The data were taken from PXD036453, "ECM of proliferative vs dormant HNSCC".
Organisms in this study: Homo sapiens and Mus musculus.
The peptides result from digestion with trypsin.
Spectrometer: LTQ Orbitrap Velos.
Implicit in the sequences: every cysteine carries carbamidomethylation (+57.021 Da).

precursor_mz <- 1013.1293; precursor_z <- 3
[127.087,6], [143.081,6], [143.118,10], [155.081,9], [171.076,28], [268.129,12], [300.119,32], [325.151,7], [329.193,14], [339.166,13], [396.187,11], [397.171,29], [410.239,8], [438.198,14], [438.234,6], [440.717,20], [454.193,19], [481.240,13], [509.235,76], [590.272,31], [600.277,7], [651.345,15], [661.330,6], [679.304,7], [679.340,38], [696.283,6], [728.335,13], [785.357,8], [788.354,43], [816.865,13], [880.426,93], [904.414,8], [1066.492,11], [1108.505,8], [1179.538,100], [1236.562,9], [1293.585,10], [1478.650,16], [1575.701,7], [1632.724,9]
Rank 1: no reliable match
Measured neutral mass: 3036.366 Da